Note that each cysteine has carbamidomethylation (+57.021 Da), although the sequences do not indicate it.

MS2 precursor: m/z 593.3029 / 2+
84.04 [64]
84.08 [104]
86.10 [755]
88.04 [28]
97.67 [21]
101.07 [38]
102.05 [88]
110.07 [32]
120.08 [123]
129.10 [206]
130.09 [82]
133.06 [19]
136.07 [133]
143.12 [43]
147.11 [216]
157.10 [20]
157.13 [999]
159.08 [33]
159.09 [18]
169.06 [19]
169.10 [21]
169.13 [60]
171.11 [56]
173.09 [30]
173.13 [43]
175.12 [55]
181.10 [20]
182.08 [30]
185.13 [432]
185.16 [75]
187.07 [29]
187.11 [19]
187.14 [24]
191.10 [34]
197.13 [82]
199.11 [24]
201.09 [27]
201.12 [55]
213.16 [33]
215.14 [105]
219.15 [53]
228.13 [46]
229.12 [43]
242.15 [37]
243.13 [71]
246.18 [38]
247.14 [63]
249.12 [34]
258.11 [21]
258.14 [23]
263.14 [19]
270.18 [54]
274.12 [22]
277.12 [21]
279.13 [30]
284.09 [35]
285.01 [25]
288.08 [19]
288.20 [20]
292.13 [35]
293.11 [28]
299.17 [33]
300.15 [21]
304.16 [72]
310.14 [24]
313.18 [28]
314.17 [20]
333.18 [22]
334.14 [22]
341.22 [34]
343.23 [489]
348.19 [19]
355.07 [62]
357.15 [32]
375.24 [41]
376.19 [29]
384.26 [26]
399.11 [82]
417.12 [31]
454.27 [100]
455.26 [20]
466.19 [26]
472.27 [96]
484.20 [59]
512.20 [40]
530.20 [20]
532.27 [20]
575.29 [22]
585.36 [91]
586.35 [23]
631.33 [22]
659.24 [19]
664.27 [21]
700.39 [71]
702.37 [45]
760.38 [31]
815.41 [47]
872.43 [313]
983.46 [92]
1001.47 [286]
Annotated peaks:
84.04 immonium E-H2O
84.08 immonium K-NH3
86.10 immonium L/I
88.04 immonium D
102.05 immonium E
129.10 y1-H2O
130.09 y1-NH3
147.11 y1
157.13 a2
159.08 internal EG-CO
169.06 internal EG-H2O
169.13 internal PV-CO
185.13 b2
187.07 internal EG
197.13 internal PV
201.12 internal DI-CO
215.14 internal LE-CO
229.12 internal DI
243.13 internal LE
246.18 y2
288.08 internal GDD
300.15 internal LEG
314.17 b3
343.23 y3
417.12 internal EGDD
454.27 y4-H2O
472.27 y4
585.36 y5
700.39 y6
815.41 y7
872.43 y8
983.46 y9-H2O
1001.47 y9
Top candidate: ALEGDDIEPVK
Certainty: high
Modifications: none
Calculated monoisotopic mass: 1184.5925 Da
Matched intensity: 68%
Cleavages seen: 9 of 10
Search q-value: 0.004

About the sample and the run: Digestion: trypsin. Acquired on Q Exactive Plus with HCD.